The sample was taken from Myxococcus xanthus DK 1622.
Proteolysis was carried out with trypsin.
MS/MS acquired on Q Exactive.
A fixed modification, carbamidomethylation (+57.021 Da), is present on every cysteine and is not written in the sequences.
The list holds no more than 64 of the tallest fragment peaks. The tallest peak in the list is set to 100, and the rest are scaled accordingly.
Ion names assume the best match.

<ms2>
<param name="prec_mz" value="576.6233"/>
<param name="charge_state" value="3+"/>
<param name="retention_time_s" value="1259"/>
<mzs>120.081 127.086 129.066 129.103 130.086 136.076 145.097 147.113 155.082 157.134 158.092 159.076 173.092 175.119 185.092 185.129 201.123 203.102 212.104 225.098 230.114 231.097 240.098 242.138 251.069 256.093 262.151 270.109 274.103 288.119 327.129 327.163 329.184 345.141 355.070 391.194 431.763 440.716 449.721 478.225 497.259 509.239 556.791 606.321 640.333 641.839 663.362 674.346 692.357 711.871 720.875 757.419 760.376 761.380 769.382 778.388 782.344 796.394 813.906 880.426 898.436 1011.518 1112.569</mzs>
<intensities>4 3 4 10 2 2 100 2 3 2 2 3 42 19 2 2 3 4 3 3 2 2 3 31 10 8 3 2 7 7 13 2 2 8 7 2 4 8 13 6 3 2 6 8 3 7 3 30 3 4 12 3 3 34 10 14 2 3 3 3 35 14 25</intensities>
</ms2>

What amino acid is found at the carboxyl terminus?
Arginine (R).

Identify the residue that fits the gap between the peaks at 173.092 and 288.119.
It works out to 115.027, which fits aspartate (D) (residue mass 115.027).

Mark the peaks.
mz,ion
145.097,a2
173.092,b2
898.436,y8
761.380,y7
674.346,y6
1112.569,y10
175.119,y1
778.388,y15(2+)
1011.518,y9
449.721,y8(2+)
327.129,b4-H2O
720.875,y14(2+)
769.382,y15-H2O(2+)
345.141,b4
606.321,y11(2+)
440.716,y8-H2O(2+)
256.093,internal-DGT-H2O
274.103,internal-DGT
288.119,b3
641.839,y12(2+)
556.791,y10(2+)
478.225,y4
711.871,y14-H2O(2+)
880.426,y8-H2O
155.082,b2-H2O
212.104,internal-GTA-H2O
201.123,internal-VT
813.906,y16(2+)
497.259,y9-H2O(2+)
225.098,internal-HS
159.076,internal-GT
391.194,y3
329.184,internal-GTAV
185.092,internal-SP
158.092,y1-NH3
230.114,internal-GTA
270.109,b3-H2O

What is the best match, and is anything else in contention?
TADGTAVTLHSPVSSER (0.99)

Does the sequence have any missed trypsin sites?
No missed sites.